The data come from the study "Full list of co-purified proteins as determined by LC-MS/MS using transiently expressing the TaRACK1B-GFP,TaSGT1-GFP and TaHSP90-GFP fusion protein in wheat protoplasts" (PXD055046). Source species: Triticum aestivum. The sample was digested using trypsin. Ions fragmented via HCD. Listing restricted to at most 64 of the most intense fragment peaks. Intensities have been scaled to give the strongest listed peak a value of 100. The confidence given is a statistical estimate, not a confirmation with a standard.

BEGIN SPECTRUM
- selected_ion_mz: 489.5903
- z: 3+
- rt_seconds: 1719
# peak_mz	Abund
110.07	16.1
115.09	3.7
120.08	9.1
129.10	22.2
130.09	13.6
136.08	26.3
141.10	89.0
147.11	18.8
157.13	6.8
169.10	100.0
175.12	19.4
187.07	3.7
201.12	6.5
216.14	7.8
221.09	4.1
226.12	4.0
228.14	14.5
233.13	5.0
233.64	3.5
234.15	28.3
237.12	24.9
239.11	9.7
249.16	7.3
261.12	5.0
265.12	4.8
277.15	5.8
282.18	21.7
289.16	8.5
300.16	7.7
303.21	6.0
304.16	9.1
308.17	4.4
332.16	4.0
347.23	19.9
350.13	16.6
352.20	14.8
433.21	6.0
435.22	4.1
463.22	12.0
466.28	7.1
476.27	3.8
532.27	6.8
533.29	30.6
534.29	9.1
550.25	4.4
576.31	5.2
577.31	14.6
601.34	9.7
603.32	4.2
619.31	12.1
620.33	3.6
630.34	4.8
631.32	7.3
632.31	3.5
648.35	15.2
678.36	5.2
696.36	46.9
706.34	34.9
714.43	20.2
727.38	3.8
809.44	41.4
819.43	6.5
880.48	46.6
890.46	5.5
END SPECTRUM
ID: HTLPQALSSVEER, probability 99%
Modified residues: none
Mass error: -2.3 ppm
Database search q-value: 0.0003
Measured neutral mass: 1465.749 Da
Order not fixed by the main ion series: H1-T2, P4-Q5
Marked peaks: {"immonium H": 110.07, "y1": 175.12, "b2": 239.11, "b5^2": 289.16, "y2": 304.16, "b3": 352.20, "y3": 433.21, "y4": 532.27, "b5": 577.31, "y5": 619.31, "b6-H2O": 630.34, "b6-NH3": 631.32, "b6": 648.35, "y6": 706.34, "y7": 819.43, "y8": 890.46}